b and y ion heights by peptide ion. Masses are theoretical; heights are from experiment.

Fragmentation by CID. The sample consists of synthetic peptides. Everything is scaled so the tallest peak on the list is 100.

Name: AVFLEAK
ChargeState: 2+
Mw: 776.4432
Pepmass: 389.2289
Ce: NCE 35
data:
- [171.113, 28, "b(2)"]
- [218.150, 3, "y(2)"]
- [304.176, 5, "y(5)²⁺"]
- [318.181, 4, "b(3)"]
- [347.193, 3, "y(3)"]
- [431.265, 2, "b(4)"]
- [460.277, 7, "y(4)"]
- [560.308, 2, "b(5)"]
- [607.345, 100, "y(5)"]

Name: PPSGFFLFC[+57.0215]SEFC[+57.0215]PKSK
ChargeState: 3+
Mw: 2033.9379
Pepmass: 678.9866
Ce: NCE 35
data:
- [234.145, 6, "y(2)"]
- [282.145, 2, "b(3)"]
- [310.165, 2, "y(5)²⁺"]
- [339.166, 1, "b(4)"]
- [362.240, 3, "y(3)"]
- [383.699, 13, "y(6)²⁺"]
- [448.221, 4, "y(7)²⁺"]
- [459.293, 45, "y(4)"]
- [486.235, 8, "b(5)"]
- [491.737, 15, "y(8)²⁺"]
- [571.752, 28, "y(9)²⁺"]
- [619.323, 39, "y(5)"]
- [633.303, 30, "b(6)"]
- [645.286, 25, "y(10)²⁺"]
- [701.828, 4, "y(11)²⁺"]
- [746.387, 87, "b(7)"]
- [766.392, 66, "y(6)"]
- [775.363, 8, "y(12)²⁺"]
- [848.897, 2, "y(13)²⁺"]
- [877.407, 18, "y(14)²⁺"]
- [893.456, 57, "b(8)"]
- [895.434, 34, "y(7)"]
- [920.923, 36, "y(15)²⁺"]
- [944.923, 13, "b(16)²⁺"]
- [969.450, 100, "y(16)²⁺"]
- [982.466, 56, "y(8)"]
- [1053.486, 19, "b(9)"]
- [1140.518, 6, "b(10)"]
- [1142.497, 21, "y(9)"]
- [1269.561, 21, "b(11)"]
- [1289.565, 5, "y(10)"]
- [1416.629, 5, "b(12)"]
- [1576.660, 6, "b(13)"]

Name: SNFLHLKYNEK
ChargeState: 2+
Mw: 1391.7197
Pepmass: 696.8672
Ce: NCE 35
data:
- [202.082, 9, "b(2)"]
- [276.155, 4, "y(2)"]
- [341.182, 22, "y(5)²⁺"]
- [349.151, 39, "b(3)"]
- [356.692, 13, "b(6)²⁺"]
- [390.198, 17, "y(3)"]
- [462.235, 9, "b(4)"]
- [466.253, 17, "y(7)²⁺"]
- [522.795, 13, "y(8)²⁺"]
- [553.262, 70, "y(4)"]
- [559.293, 4, "b(9)²⁺"]
- [596.330, 39, "y(9)²⁺"]
- [599.294, 39, "b(5)"]
- [623.814, 26, "b(10)²⁺"]
- [653.351, 22, "y(10)²⁺"]
- [681.357, 52, "y(5)"]
- [712.378, 39, "b(6)"]
- [794.441, 61, "y(6)"]
- [840.473, 22, "b(7)"]
- [931.500, 100, "y(7)"]
- [1003.536, 13, "b(8)"]
- [1044.584, 26, "y(8)"]
- [1117.579, 17, "b(9)"]
- [1191.652, 4, "y(9)"]
- [1246.621, 22, "b(10)"]

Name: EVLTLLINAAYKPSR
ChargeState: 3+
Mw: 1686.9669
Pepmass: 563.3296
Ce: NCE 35
data:
- [229.118, 6, "b(2)"]
- [325.685, 10, "y(5)²⁺"]
- [342.202, 3, "b(3)"]
- [359.204, 10, "y(3)"]
- [361.203, 2, "y(6)²⁺"]
- [396.722, 7, "y(7)²⁺"]
- [443.250, 2, "b(4)"]
- [453.743, 60, "y(8)²⁺"]
- [487.299, 35, "y(4)"]
- [510.285, 100, "y(9)²⁺"]
- [566.827, 8, "y(10)²⁺"]
- [623.369, 85, "y(11)²⁺"]
- [650.362, 11, "y(5)"]
- [669.418, 3, "b(6)"]
- [673.893, 89, "y(12)²⁺"]
- [721.399, 9, "y(6)"]
- [730.435, 66, "y(13)²⁺"]
- [782.502, 1, "b(7)"]
- [792.436, 3, "y(7)"]
- [906.479, 7, "y(8)"]

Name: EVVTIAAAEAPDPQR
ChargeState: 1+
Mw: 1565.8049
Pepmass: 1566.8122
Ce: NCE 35
data:
- [515.257, 4, "y(4)"]
- [542.318, 2, "b(5)"]
- [612.310, 3, "y(5)"]
- [613.356, 8, "b(6)"]
- [683.347, 100, "y(6)"]
- [684.393, 72, "b(7)"]
- [755.430, 3, "b(8)"]
- [812.390, 1, "y(7)"]
- [883.427, 5, "y(8)"]
- [884.472, 8, "b(9)"]
- [954.464, 7, "y(9)"]
- [955.509, 11, "b(10)"]
- [1025.501, 7, "y(10)"]
- [1138.585, 6, "y(11)"]
- [1167.589, 1, "b(12)"]
- [1264.642, 1, "b(13)"]
- [1338.701, 2, "y(13)"]
- [1437.770, 5, "y(14)"]

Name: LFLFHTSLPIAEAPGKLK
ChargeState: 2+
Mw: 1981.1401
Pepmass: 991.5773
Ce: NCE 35
data:
- [374.244, 3, "b(3)"]
- [521.312, 2, "b(4)"]
- [542.366, 26, "y(5)"]
- [568.856, 1, "y(11)²⁺"]
- [612.372, 2, "y(12)²⁺"]
- [613.403, 18, "y(6)"]
- [620.858, 1, "b(11)²⁺"]
- [658.371, 16, "b(5)"]
- [662.895, 2, "y(13)²⁺"]
- [685.379, 2, "b(12)²⁺"]
- [720.898, 2, "b(13)²⁺"]
- [731.425, 20, "y(14)²⁺"]
- [742.446, 9, "y(7)"]
- [759.419, 15, "b(6)"]
- [804.959, 10, "y(15)²⁺"]
- [813.483, 11, "y(8)"]
- [846.451, 12, "b(7)"]
- [861.501, 8, "y(16)²⁺"]
- [861.983, 13, "b(16)²⁺"]
- [918.525, 20, "b(17)²⁺"]
- [926.567, 5, "y(9)"]
- [935.035, 4, "y(17)²⁺"]
- [959.535, 100, "b(8)"]
- [1023.620, 77, "y(10)"]
- [1056.588, 1, "b(9)"]
- [1136.704, 15, "y(11)"]
- [1169.672, 6, "b(10)"]
- [1223.736, 28, "y(12)"]
- [1240.709, 7, "b(11)"]
- [1324.783, 29, "y(13)"]
- [1369.751, 15, "b(12)"]
- [1440.789, 25, "b(13)"]
- [1461.842, 13, "y(14)"]
- [1608.911, 2, "y(15)"]
- [1722.958, 2, "b(16)"]

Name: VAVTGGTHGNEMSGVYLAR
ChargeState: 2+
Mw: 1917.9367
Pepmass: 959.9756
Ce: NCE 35
data:
- [359.240, 6, "y(3)"]
- [371.229, 2, "b(4)"]
- [428.250, 1, "b(5)"]
- [485.272, 5, "b(6)"]
- [513.258, 5, "y(9)²⁺"]
- [522.303, 27, "y(4)"]
- [570.279, 2, "y(10)²⁺"]
- [586.320, 3, "b(7)"]
- [621.372, 4, "y(5)"]
- [649.793, 1, "b(14)²⁺"]
- [667.320, 26, "y(12)²⁺"]
- [678.393, 17, "y(6)"]
- [699.328, 1, "b(15)²⁺"]
- [717.843, 5, "y(13)²⁺"]
- [723.378, 24, "b(8)"]
- [746.354, 14, "y(14)²⁺"]
- [765.425, 28, "y(7)"]
- [774.865, 19, "y(15)²⁺"]
- [780.400, 10, "b(9)"]
- [825.389, 92, "y(16)²⁺"]
- [837.401, 1, "b(17)²⁺"]
- [872.920, 1, "b(18)²⁺"]
- [874.923, 47, "y(17)²⁺"]
- [894.443, 10, "b(10)"]
- [896.466, 32, "y(8)"]
- [910.441, 17, "y(18)²⁺"]
- [1023.485, 15, "b(11)"]
- [1025.508, 20, "y(9)"]
- [1139.551, 22, "y(10)"]
- [1154.526, 12, "b(12)"]
- [1196.573, 100, "y(11)"]
- [1241.558, 6, "b(13)"]
- [1298.579, 4, "b(14)"]
- [1333.632, 53, "y(12)"]
- [1397.648, 19, "b(15)"]
- [1434.679, 9, "y(13)"]
- [1491.701, 10, "y(14)"]
- [1548.722, 14, "y(15)"]
- [1560.711, 7, "b(16)"]
- [1649.770, 6, "y(16)"]
- [1673.795, 5, "b(17)"]
- [1744.832, 7, "b(18)"]

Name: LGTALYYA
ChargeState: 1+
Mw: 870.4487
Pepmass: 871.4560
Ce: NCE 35
data:
- [343.198, 5, "b(4)"]
- [416.182, 12, "y(3)"]
- [456.282, 17, "b(5)"]
- [529.266, 8, "y(4)"]
- [600.303, 5, "y(5)"]
- [619.345, 58, "b(6)"]
- [701.350, 3, "y(6)"]
- [758.372, 4, "y(7)"]
- [782.408, 100, "b(7)"]

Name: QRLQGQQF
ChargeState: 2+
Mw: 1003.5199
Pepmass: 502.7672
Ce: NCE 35
data:
- [166.086, 14, "y(1)"]
- [285.167, 13, "b(2)"]
- [294.145, 28, "y(2)"]
- [356.198, 16, "b(6)²⁺"]
- [398.251, 14, "b(3)"]
- [420.228, 100, "b(7)²⁺"]
- [422.203, 4, "y(3)"]
- [438.738, 1, "y(7)²⁺"]
- [479.225, 28, "y(4)"]
- [526.310, 45, "b(4)"]
- [583.331, 7, "b(5)"]
- [607.283, 7, "y(5)"]
- [711.390, 42, "b(6)"]
- [720.367, 17, "y(6)"]
- [839.448, 10, "b(7)"]
- [876.469, 1, "y(7)"]

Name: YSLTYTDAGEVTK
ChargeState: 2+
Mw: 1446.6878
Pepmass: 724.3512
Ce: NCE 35
data:
- [248.160, 6, "y(2)"]
- [251.103, 7, "b(2)"]
- [302.669, 2, "y(6)²⁺"]
- [347.229, 11, "y(3)"]
- [360.182, 1, "y(7)²⁺"]
- [364.187, 2, "b(3)"]
- [465.234, 18, "b(4)"]
- [476.271, 6, "y(4)"]
- [492.238, 2, "y(9)²⁺"]
- [533.293, 22, "y(5)"]
- [599.304, 25, "y(11)²⁺"]
- [604.330, 26, "y(6)"]
- [628.298, 10, "b(5)"]
- [642.820, 1, "y(12)²⁺"]
- [719.357, 5, "y(7)"]
- [820.405, 100, "y(8)"]
- [844.372, 9, "b(7)"]
- [915.409, 4, "b(8)"]
- [972.431, 3, "b(9)"]
- [983.468, 93, "y(9)"]
- [1084.516, 69, "y(10)"]
- [1101.474, 6, "b(10)"]
- [1197.600, 23, "y(11)"]
- [1200.542, 7, "b(11)"]
- [1284.632, 6, "y(12)"]
- [1301.590, 4, "b(12)"]

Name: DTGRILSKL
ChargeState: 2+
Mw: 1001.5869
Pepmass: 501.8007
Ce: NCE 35
data:
- [217.082, 6, "b(2)"]
- [260.197, 10, "y(2)"]
- [272.148, 2, "b(5)²⁺"]
- [328.690, 2, "b(6)²⁺"]
- [347.229, 14, "y(3)"]
- [372.206, 3, "b(7)²⁺"]
- [393.763, 5, "y(7)²⁺"]
- [430.204, 6, "b(4)"]
- [436.253, 28, "b(8)²⁺"]
- [444.287, 100, "y(8)²⁺"]
- [460.313, 5, "y(4)"]
- [543.289, 10, "b(5)"]
- [573.397, 2, "y(5)"]
- [656.373, 74, "b(6)"]
- [743.405, 52, "b(7)"]
- [786.520, 5, "y(7)"]
- [871.500, 15, "b(8)"]

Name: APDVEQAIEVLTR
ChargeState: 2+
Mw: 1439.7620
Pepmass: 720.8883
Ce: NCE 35
data:
- [276.167, 16, "y(2)"]
- [284.124, 22, "b(3)"]
- [365.727, 2, "y(6)²⁺"]
- [383.193, 22, "b(4)"]
- [389.251, 38, "y(3)"]
- [488.319, 49, "y(4)"]
- [512.235, 29, "b(5)"]
- [529.796, 2, "y(9)²⁺"]
- [617.362, 87, "y(5)"]
- [636.843, 2, "y(11)²⁺"]
- [640.294, 31, "b(6)"]
- [685.370, 57, "y(12)²⁺"]
- [711.331, 46, "b(7)"]
- [730.446, 72, "y(6)"]
- [801.483, 82, "y(7)"]
- [824.415, 30, "b(8)"]
- [929.541, 87, "y(8)"]
- [953.457, 21, "b(9)"]
- [1052.526, 21, "b(10)"]
- [1058.584, 100, "y(9)"]
- [1157.652, 22, "y(10)"]
- [1165.610, 13, "b(11)"]
- [1266.658, 2, "b(12)"]
- [1272.679, 21, "y(11)"]